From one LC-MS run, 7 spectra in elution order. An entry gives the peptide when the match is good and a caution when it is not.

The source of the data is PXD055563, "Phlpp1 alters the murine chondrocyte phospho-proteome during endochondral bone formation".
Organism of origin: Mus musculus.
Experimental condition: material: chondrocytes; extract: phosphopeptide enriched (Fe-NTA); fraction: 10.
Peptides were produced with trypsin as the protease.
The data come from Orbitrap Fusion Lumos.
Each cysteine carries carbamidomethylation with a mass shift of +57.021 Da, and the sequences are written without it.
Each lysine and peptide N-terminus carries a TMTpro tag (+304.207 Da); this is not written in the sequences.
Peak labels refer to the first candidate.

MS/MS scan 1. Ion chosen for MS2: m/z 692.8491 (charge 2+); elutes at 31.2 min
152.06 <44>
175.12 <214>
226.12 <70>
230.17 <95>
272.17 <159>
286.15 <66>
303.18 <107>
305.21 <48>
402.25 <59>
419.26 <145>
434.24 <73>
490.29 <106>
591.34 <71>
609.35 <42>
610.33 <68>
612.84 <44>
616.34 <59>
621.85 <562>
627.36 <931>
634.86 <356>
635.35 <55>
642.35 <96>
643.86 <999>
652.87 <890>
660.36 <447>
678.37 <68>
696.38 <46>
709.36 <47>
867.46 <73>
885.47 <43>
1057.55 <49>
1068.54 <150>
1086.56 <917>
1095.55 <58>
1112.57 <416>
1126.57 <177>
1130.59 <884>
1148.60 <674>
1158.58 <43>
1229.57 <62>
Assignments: parent-98^2 at 643.86, y(5) at 627.36, b(4)-98 at 660.36, y(1) at 175.12, b(1) at 419.26, y(2) at 303.18, b(2) at 490.29, b(3) at 591.34, y(5)-17 at 610.33, y(2)-17 at 286.15, y(3) at 402.25, cleaved tag at 305.21, y(6)-98 at 696.38, b(6)-98 at 885.47
Sequence: NATS[Phospho]PQVQR [99%]
PTMs: phosphorylation on S4
Chemical formula: C48[13C]7H95N16[15N]2O21P
Share of listed intensity explained: 35%
Residues whose order the peaks leave open: P5-Q6

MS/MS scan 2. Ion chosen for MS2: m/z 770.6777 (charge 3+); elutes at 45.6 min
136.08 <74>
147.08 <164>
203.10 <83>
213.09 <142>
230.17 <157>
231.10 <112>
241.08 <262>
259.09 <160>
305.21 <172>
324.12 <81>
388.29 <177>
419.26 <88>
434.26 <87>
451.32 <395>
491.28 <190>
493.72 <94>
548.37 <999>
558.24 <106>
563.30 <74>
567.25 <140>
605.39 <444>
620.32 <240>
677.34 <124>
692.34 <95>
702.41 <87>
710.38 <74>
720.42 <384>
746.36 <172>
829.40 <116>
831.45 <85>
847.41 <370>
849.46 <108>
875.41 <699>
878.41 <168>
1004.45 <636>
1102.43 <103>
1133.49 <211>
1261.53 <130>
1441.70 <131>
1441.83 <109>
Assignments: y(2) at 548.37, b(6)-98 at 875.41, b(7)-98 at 1004.45, y(3) at 605.39, y(1) at 451.32, internal-EE-18 at 241.08, b(3) at 620.32, b(8)-98 at 1133.49, b(2) at 491.28, cleaved tag at 305.21, b(5)-98 at 746.36, internal-EE at 259.09, internal-ET-18 at 213.09, b(4) at 677.34, internal-ET at 231.10, b(7) at 1102.43, y(4)-17 at 702.41, y(5)-17 at 831.45, internal-ET-28 at 203.10
Sequence: GEEGS[Phospho]EEEETENGPK isolated at M+1 [90%]
PTMs: phosphorylation on S5
Chemical formula: C79[13C]14H148N19[15N]4O42P
Share of listed intensity explained: 64%
Residues whose order the peaks leave open: G1-E2, S5-E7, E8-N12

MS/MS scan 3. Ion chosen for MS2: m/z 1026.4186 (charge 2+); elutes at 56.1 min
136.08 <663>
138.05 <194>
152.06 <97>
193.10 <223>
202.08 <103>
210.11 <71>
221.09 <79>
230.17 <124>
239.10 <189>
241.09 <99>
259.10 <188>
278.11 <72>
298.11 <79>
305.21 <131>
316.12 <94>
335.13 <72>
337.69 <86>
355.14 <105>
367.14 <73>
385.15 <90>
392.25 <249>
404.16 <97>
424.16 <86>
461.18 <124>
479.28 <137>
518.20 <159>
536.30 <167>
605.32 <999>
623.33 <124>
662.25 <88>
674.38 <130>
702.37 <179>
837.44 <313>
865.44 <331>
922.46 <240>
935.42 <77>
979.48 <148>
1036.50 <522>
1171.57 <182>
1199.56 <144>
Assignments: b(4)-98 at 605.32, immonium Y at 136.08, b(9)-98 at 1036.50, b(6)-98 at 865.44, b(1) at 392.25, b(7)-98 at 922.46, y(2) at 239.10, internal-GSGG at 259.10, b(5)-98 at 702.37, b(3) at 536.30, b(8)-98 at 979.48, b(10)-98 at 1199.56, b(2) at 479.28, cleaved tag at 305.21, internal-GSG at 202.08, y(2)-18 at 221.09, y(3)-18 at 278.11, y(4)-18 at 335.13
Sequence: SSGS[Phospho]PYGGGYGSGGGSGGYG [90%]
PTMs: phosphorylation on S4
Chemical formula: C77[13C]7H120N21[15N]2O35P
Share of listed intensity explained: 63%
Specificity: one end was not made by the enzyme
Residues whose order the peaks leave open: S4-G18, Y19-G20

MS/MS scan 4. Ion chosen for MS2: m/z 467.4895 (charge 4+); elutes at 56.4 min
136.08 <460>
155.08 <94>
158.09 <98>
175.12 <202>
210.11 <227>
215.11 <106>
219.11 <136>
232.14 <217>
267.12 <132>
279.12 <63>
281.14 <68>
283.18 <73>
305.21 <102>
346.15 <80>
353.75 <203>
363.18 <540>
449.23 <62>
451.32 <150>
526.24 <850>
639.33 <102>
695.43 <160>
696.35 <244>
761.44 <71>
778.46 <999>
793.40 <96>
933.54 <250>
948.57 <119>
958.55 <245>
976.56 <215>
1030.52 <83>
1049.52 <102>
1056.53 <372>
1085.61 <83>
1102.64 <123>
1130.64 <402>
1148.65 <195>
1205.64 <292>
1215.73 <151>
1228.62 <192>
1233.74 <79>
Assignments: b(4)-98 at 778.46, y(4) at 526.24, y(3) at 363.18, immonium Y at 136.08, b(8)-98 at 1130.64, b(6)-18 at 1056.53, y(6) at 696.35, y(2) at 232.14, b(6)-98 at 976.56, y(1) at 175.12, b(8) at 1228.62, b(3) at 695.43, y(2)-17 at 215.11, y(5) at 639.33, cleaved tag at 305.21, y(1)-17 at 158.09, y(7) at 793.40, internal-PG at 155.08, y(3)-17 at 346.15
Sequence: RPHT[Phospho]PTPGIYMGR [85%]; or RPHTPT[Phospho]PGIYMGR [15%]
Same sequence; the site is what is uncertain.
PTMs: phosphorylation on T4
Chemical formula: C73[13C]7H129N22[15N]2O23PS
Share of listed intensity explained: 66%
Residues whose order the peaks leave open: R1-H3, T4-T6

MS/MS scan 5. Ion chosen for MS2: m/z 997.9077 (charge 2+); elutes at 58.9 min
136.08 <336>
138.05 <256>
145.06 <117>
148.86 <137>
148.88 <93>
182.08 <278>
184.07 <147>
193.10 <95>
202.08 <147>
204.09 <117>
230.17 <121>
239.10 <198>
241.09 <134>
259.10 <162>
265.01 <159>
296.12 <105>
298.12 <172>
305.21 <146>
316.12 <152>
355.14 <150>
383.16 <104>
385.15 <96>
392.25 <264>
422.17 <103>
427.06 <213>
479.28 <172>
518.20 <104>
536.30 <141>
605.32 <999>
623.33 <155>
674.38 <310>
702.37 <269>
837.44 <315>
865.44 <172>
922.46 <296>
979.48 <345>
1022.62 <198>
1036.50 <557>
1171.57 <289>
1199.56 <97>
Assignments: b(4)-98 at 605.32, b(9)-98 at 1036.50, b(8)-98 at 979.48, immonium Y at 136.08, b(7)-98 at 922.46, y(1) at 182.08, b(5)-98 at 702.37, b(1) at 392.25, y(2) at 239.10, b(6)-98 at 865.44, b(2) at 479.28, internal-GSGG at 259.10, internal-GSG at 202.08, internal-GSG-18 at 184.07, cleaved tag at 305.21, b(3) at 536.30, internal-SG at 145.06, y(3) at 296.12, y(4) at 383.16, y(5)-18 at 422.17, b(10)-98 at 1199.56
Sequence: SSGS[Phospho]PYGGGYGSGGGSGGY [98%]
PTMs: phosphorylation on S4
Chemical formula: C75[13C]7H117N20[15N]2O34P
Share of listed intensity explained: 61%
Specificity: one end was not made by the enzyme
Residues whose order the peaks leave open: S4-G15

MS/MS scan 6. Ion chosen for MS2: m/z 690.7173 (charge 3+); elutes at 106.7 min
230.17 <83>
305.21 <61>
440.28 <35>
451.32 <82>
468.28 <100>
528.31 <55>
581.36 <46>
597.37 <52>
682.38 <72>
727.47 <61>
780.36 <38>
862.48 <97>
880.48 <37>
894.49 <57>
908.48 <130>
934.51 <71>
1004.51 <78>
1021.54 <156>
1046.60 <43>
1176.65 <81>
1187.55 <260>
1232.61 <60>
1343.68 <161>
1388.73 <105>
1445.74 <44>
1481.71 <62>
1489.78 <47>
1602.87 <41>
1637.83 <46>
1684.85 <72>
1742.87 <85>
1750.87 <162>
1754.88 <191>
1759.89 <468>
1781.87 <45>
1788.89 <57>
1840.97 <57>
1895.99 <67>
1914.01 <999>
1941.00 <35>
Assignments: none made
Sequence: unknown

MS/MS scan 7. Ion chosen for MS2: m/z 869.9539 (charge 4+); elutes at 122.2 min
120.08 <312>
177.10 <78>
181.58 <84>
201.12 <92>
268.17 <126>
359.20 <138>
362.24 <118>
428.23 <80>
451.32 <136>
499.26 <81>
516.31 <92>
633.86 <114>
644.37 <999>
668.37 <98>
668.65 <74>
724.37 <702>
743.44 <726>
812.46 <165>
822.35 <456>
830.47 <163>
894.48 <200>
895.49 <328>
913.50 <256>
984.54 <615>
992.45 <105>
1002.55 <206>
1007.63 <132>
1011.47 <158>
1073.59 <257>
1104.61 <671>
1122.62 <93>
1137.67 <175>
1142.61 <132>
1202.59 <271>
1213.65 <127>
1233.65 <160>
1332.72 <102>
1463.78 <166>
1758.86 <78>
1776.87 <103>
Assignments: none made
Sequence: no reliable match